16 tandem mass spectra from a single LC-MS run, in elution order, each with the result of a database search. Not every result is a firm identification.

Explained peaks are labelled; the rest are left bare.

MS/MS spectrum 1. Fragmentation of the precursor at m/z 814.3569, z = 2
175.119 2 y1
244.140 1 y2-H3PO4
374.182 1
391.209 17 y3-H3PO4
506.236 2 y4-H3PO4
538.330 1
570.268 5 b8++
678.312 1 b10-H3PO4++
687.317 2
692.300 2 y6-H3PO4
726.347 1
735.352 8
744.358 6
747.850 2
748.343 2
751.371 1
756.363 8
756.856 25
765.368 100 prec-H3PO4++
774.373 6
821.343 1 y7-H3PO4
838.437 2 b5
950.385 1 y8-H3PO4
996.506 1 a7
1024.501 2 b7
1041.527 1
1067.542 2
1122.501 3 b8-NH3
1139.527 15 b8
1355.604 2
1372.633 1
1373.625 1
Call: (+229.16)-GHREEGEDFS(+79.97)R
Estimated confidence: 99%
Monoisotopic mass: 1626.6991 Da
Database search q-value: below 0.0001
Protein match: Histidine rich calcium binding protein (Hrc, G5E8J6)
Protein positions: 72-82
Taxon: Mus musculus
Observed mass: 1626.699 Da

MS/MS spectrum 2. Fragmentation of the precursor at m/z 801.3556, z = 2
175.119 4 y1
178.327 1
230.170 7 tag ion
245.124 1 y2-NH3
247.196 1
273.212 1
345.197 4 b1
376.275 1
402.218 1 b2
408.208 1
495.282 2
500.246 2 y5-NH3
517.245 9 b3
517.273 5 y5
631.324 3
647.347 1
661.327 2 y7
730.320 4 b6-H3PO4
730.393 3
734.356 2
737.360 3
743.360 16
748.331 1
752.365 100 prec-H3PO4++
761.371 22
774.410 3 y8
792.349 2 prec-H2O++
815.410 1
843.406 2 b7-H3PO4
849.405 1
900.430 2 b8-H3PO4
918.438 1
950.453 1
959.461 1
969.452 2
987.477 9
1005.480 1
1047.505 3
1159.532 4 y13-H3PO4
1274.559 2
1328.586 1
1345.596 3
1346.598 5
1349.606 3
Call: (+229.16)-DGDSGS(+79.97)LGSPSASR
Estimated confidence: 50%
Lower-ranked matches: (+229.16)-DGDS(+79.97)GSLGSPSASR [40%]; (+229.16)-DGDSGSLGS(+79.97)PSASR [5%]
Protein match: Sphingomyelin phosphodiesterase 3 (Smpd3, Q9JJY3)
Protein positions: 284-297
Taxon: Mus musculus
Observed mass: 1600.697 Da

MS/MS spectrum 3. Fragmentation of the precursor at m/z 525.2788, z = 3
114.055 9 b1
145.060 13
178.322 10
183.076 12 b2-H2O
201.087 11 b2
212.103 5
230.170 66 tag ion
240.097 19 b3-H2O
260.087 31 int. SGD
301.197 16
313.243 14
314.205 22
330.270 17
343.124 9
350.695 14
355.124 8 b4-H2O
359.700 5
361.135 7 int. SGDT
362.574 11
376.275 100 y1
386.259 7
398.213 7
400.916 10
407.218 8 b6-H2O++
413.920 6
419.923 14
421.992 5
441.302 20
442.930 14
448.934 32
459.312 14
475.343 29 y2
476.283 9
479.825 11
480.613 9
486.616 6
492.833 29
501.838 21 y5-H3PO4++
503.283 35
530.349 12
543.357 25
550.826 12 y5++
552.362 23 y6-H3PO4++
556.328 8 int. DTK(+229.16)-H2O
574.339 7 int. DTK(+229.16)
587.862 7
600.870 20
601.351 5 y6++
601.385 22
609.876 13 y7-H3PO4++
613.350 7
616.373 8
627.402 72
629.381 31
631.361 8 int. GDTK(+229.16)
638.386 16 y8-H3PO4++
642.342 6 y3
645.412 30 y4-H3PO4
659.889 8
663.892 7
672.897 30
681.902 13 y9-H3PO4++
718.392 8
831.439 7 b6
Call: (+42.01)-ASGDTK(+229.16)TS(+79.97)VK(+229.16)
Estimated confidence: 95%
Monoisotopic mass: 1572.8166 Da
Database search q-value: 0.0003
Protein match: Dual specificity phosphatase 29 (Dusp29, Q8BK84)
Protein positions: 2-11
Taxon: Mus musculus
Observed mass: 1572.815 Da

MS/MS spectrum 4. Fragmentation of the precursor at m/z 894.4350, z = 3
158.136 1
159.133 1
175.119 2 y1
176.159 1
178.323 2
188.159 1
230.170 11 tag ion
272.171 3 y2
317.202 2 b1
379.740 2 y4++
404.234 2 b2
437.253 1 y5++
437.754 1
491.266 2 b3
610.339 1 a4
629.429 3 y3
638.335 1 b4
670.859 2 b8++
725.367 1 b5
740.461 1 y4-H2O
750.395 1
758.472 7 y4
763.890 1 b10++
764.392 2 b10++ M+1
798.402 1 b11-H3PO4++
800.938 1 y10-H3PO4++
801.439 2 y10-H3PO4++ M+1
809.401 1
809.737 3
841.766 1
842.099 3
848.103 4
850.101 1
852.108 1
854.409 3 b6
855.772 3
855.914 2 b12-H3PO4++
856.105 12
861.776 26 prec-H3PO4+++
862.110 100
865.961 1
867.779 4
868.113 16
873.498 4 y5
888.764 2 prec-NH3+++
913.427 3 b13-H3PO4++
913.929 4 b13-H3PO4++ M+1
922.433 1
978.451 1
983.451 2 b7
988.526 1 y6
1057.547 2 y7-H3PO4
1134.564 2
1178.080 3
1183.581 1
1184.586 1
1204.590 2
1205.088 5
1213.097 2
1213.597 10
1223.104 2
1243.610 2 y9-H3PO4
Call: (+229.16)-SSSFSEEK(+229.16)GES(+79.97)DDEK(+229.16)PR
Estimated confidence: 99%
Monoisotopic mass: 2680.2838 Da
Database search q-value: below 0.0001
Protein match: Apoptotic chromatin condensation inducer in the nucleus (Acin1, Q9JIX8)
Protein positions: 206-222
Taxon: Mus musculus
Observed mass: 2680.283 Da

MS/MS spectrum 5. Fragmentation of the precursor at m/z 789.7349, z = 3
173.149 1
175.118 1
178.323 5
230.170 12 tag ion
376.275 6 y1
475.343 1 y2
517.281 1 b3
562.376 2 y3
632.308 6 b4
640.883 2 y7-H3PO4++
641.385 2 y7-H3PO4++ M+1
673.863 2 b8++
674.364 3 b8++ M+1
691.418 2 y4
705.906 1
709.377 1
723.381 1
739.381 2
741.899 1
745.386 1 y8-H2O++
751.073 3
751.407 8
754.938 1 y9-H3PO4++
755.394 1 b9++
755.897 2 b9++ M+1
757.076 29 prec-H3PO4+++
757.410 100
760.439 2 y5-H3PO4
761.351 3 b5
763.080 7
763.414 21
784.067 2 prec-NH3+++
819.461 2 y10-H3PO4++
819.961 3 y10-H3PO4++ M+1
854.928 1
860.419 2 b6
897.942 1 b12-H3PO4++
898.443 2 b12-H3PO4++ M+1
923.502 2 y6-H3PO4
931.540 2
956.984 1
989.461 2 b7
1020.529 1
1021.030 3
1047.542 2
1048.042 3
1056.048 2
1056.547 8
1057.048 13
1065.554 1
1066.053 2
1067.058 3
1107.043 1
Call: (+229.16)-GTEDEVEK(+229.16)YS(+79.97)ESVK(+229.16)
Estimated confidence: 99%
Monoisotopic mass: 2366.1863 Da
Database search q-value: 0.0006
Protein match: Tropomyosin beta chain (Tpm2, P58774)
Protein positions: 52-65
Taxon: Mus musculus
Observed mass: 2366.183 Da

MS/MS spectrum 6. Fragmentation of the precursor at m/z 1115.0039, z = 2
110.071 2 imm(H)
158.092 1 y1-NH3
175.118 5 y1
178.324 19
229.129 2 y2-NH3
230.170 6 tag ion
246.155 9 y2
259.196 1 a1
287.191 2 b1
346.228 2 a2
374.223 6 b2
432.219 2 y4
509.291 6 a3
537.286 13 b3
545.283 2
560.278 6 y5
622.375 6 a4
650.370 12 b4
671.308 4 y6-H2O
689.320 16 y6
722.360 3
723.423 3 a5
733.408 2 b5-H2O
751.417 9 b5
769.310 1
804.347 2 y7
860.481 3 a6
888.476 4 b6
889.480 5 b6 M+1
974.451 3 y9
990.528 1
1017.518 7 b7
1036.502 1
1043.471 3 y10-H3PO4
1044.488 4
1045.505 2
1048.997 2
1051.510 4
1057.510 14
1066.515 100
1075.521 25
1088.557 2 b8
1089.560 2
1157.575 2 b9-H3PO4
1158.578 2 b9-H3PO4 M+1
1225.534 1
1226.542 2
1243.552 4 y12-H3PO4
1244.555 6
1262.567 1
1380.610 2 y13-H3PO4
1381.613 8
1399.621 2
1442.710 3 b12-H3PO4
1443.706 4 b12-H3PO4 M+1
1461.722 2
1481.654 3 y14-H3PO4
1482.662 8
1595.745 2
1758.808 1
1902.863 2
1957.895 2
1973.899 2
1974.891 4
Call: (+229.16)-GSYLTHEAS(+79.97)GLDEQGEAR
Estimated confidence: 99%
Monoisotopic mass: 2227.9950 Da
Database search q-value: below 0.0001
Protein match: Cell adhesion molecule 4 (Cadm4, Q8R464)
Protein positions: 353-370
Taxon: Mus musculus
Observed mass: 2227.993 Da

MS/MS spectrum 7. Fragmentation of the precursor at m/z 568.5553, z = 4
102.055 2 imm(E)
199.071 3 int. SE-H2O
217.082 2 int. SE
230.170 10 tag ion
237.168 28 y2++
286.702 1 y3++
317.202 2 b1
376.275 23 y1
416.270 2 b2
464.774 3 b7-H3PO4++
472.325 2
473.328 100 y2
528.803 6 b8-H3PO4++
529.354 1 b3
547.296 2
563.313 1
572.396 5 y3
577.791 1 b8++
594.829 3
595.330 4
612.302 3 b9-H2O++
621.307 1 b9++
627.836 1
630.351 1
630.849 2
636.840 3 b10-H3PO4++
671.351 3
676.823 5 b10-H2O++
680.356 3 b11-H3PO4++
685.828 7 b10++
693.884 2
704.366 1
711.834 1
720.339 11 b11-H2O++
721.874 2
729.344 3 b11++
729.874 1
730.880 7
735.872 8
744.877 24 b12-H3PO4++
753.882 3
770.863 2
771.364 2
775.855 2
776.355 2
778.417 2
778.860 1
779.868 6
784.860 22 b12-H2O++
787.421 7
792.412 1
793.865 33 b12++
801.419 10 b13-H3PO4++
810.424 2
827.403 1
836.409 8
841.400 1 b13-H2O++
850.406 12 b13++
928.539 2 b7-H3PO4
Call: (+229.16)-SVISRS(+79.97)SQSESEIVPK(+229.16)
Estimated confidence: 35%
Lower-ranked matches: (+229.16)-SVIS(+79.97)RSSQSESEIVPK(+229.16) [30%]; (+229.16)-SVISRSS(+79.97)QSESEIVPK(+229.16) [30%]
Protein match: HBS1-like protein (Hbs1l, Q69ZS7)
Protein positions: 142-157
Taxon: Mus musculus
Observed mass: 2270.192 Da

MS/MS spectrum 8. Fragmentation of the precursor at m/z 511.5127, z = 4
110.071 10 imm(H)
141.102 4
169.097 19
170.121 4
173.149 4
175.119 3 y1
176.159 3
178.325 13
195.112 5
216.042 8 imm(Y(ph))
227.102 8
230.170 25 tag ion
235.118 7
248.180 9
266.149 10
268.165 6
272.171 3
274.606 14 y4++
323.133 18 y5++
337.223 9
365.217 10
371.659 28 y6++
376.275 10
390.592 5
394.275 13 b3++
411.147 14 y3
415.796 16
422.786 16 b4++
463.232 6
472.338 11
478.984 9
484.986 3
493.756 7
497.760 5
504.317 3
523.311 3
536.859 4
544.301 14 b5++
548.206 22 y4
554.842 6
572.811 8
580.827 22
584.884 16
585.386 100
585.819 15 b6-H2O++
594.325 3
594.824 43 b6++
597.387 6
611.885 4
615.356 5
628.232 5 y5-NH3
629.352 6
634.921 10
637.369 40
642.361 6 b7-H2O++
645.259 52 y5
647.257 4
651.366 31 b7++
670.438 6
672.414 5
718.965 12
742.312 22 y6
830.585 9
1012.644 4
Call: (+229.16)-SIK(+229.16)GY(+79.97)TLPPHC(+45.99)SR
Estimated confidence: 98%
Monoisotopic mass: 2042.0248 Da
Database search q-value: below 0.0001
Protein match: Creatine kinase M-type (Ckm, P07310)
Protein positions: 136-148
Taxon: Mus musculus
Observed mass: 2042.022 Da

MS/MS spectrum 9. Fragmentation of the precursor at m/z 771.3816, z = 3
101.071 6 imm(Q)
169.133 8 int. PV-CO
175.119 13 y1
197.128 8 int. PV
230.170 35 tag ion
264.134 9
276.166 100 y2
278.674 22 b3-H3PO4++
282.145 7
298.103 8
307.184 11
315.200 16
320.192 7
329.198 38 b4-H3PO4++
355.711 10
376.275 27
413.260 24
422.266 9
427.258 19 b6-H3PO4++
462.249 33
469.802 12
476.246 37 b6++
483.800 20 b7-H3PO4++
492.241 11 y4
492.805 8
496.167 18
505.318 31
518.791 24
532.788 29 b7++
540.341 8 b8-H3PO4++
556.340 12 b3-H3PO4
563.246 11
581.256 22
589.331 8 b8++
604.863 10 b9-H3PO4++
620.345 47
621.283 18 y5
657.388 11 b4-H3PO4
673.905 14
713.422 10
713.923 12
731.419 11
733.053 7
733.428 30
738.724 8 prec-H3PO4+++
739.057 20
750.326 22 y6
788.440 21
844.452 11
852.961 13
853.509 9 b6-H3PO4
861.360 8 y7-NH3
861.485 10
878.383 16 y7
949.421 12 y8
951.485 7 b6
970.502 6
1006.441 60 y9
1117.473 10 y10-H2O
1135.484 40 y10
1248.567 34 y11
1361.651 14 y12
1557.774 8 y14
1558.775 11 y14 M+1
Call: (+229.16)-RTS(+79.97)TPVILEGAQEETDTR
Estimated confidence: 70%
Lower-ranked matches: (+229.16)-RTST(+79.97)PVILEGAQEETDTR [15%]; (+229.16)-RT(+79.97)STPVILEGAQEETDTR [10%]
Protein match: Biorientation of chromosomes in cell division protein 1-like 1 (Bod1l, E9Q6J5)
Protein positions: 654-671
Taxon: Mus musculus
Observed mass: 2311.123 Da

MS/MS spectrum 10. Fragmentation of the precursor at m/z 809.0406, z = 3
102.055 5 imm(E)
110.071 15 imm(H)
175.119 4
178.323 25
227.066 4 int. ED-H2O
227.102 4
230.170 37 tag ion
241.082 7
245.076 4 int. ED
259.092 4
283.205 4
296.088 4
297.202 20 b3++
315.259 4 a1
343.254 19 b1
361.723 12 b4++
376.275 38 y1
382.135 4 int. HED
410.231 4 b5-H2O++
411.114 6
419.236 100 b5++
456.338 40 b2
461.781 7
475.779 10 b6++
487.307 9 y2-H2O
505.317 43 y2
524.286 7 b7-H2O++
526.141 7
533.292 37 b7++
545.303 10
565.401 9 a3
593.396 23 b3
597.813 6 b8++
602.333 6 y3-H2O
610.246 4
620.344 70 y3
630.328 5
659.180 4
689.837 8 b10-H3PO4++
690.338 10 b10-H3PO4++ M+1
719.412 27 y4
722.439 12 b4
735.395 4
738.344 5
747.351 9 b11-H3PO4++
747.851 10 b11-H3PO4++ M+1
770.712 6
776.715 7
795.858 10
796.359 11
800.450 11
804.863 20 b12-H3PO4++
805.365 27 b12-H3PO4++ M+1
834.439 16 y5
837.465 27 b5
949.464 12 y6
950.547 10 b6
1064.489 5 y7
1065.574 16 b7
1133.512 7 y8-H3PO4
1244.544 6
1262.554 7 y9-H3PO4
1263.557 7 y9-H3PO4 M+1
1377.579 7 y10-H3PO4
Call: (+229.16)-LLHEDLDES(+79.97)DDDVDEK(+229.16)
Estimated confidence: 99%
Monoisotopic mass: 2424.0987 Da
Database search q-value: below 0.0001
Protein match: Arf-GAP with SH3 domain, ANK repeat and PH domain-containing protein 2 (Asap2, Q7SIG6)
Protein positions: 696-711
Taxon: Mus musculus
Observed mass: 2424.100 Da

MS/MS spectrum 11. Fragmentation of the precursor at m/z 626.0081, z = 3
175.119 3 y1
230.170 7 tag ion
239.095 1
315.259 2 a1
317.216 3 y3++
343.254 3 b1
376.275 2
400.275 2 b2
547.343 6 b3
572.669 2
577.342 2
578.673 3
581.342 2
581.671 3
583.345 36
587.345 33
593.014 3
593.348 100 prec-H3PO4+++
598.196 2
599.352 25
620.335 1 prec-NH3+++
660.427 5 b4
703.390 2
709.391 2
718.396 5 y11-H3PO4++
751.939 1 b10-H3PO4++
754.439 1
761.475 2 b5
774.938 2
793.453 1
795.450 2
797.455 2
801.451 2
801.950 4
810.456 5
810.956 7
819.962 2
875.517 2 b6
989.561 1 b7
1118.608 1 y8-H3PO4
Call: (+229.16)-LGFITNNSS(+79.97)K(+229.16)TR
Estimated confidence: 60%
Lower-ranked matches: (+229.16)-LGFITNNS(+79.97)SK(+229.16)TR [35%]
Protein match: Glycerol-3-phosphate phosphatase (Pgp, Q8CHP8)
Protein positions: 63-74
Taxon: Mus musculus
Observed mass: 1875.002 Da

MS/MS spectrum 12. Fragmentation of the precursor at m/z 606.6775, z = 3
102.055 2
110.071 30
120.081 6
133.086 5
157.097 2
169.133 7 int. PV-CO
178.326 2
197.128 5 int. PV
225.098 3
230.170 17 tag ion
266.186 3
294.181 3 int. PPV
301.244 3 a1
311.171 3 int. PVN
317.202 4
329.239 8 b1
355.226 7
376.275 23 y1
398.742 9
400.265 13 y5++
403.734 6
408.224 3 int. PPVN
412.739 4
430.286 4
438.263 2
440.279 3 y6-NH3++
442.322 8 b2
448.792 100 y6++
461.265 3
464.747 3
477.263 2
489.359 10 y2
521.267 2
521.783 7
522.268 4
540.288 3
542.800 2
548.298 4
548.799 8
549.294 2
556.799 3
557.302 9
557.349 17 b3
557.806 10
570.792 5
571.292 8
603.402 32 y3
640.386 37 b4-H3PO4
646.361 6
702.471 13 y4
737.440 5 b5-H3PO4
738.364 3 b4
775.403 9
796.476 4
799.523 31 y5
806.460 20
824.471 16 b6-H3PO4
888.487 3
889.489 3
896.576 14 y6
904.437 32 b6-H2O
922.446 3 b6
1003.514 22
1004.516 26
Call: (+229.16)-VLDT(+79.97)PSPPVNLK(+229.16)
Estimated confidence: 99%
Monoisotopic mass: 1817.0105 Da
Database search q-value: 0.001
Observed mass: 1817.011 Da

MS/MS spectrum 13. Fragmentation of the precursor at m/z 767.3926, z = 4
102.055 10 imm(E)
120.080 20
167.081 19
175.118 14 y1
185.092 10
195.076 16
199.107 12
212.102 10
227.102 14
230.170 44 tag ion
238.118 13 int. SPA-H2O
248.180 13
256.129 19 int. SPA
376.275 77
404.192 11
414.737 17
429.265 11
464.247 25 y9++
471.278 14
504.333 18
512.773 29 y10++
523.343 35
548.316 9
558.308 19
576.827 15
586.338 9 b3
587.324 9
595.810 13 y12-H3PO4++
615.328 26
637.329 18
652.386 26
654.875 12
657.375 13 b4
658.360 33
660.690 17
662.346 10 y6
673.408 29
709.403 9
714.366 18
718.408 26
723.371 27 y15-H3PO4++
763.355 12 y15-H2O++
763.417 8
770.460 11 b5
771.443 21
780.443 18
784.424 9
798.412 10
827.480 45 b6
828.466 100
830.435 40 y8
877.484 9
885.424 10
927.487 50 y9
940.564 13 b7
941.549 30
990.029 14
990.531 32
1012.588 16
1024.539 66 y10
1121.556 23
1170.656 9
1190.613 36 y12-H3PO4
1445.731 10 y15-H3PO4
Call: (+229.16)-QVEALGLATGVSPAPGTPS(+79.97)PPPAATVTDR
Estimated confidence: 90%
Monoisotopic mass: 3065.5637 Da
Protein match: Smoothelin-like protein 2 (Smtnl2, Q8CI12)
Protein positions: 80-108
Taxon: Mus musculus
Observed mass: 3065.541 Da

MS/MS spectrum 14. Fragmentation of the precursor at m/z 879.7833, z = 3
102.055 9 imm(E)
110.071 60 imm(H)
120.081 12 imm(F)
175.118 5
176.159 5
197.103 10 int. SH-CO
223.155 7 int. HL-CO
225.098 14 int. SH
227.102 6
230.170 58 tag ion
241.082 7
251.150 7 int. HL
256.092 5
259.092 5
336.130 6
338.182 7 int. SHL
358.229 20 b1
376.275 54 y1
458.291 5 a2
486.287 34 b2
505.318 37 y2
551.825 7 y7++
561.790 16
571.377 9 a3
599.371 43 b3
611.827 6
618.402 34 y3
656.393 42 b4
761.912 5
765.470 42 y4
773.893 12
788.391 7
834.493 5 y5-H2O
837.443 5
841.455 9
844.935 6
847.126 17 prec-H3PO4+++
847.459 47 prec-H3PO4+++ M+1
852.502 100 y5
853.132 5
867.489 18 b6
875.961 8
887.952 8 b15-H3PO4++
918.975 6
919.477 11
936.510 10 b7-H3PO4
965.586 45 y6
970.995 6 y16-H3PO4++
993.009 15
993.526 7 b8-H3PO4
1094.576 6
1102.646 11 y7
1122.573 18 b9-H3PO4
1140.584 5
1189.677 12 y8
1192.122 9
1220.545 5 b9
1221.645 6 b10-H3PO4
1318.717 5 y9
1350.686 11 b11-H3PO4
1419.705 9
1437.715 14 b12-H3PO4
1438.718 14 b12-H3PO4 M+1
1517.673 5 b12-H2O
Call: (+229.16)-QQLGPNS(+79.97)GEVESHLSFLEK(+229.16)
Estimated confidence: 99%
Monoisotopic mass: 2636.3253 Da
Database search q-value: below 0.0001
Protein match: Apolipoprotein A-IV (Apoa4, P06728)
Protein positions: 327-345
Taxon: Mus musculus
Observed mass: 2636.328 Da

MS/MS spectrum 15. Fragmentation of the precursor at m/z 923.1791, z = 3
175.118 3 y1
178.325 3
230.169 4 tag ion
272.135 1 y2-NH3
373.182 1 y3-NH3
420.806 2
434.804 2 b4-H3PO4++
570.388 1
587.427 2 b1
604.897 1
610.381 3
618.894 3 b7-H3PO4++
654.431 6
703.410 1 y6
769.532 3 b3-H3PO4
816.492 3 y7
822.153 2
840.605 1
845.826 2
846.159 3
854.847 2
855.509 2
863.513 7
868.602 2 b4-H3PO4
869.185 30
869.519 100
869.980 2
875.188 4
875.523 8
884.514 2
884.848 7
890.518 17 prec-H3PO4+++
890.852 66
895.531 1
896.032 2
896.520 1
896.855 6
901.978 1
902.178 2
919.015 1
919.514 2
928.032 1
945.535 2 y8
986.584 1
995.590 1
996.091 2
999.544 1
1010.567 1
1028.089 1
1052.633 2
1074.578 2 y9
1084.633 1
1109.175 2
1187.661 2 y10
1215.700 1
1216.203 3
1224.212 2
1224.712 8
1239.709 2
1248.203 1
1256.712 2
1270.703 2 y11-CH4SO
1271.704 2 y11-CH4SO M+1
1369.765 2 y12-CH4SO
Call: (+229.16)-K(+229.16)IS(+79.97)VPRDVM(+15.99)LEELSLLTNR
Estimated confidence: 90%
Monoisotopic mass: 2766.5120 Da
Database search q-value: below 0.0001
Protein match: Myozenin-1 (Myoz1, Q9JK37)
Protein positions: 37-55
Taxon: Mus musculus
Observed mass: 2766.515 Da

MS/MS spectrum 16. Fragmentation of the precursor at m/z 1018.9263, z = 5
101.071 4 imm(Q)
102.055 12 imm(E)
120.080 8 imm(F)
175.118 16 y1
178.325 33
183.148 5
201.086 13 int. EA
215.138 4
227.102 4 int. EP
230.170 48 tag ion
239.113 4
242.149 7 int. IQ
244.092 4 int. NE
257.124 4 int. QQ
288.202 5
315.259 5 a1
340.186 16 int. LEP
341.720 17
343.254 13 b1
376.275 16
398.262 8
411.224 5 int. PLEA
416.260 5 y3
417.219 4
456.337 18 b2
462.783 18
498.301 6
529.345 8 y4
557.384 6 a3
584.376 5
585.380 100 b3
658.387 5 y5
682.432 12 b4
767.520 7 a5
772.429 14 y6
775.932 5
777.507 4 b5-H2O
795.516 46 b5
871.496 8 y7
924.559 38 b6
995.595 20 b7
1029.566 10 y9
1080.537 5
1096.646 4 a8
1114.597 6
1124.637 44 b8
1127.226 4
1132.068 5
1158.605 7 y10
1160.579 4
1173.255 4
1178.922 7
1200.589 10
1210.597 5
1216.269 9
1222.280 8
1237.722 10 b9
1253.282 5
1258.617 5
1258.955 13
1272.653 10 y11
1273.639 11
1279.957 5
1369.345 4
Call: (+229.16)-LLEPLEAEIQQGVNLK(+229.16)EEDFNK(+229.16)DM(+15.99)SEDNEGTVNELLQR
Estimated confidence: 90%
Monoisotopic mass: 5089.6010 Da
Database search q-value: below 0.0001
Protein match: Dystrophin (Dmd, P11531)
Protein positions: 1795-1832
Taxon: Mus musculus
Observed mass: 5089.595 Da

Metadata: Origin (species): Mus musculus. The sample: strain: C57BL/6J; material: quadriceps muscle; extract: TiO2 phosphopeptide enrichment (acetyl-lysine flow-through); sex: female; mixed groups: young, aged, aged + Corylin, pooled reference. enzyme=trypsin. Analysis was carried out on Orbitrap Fusion Lumos.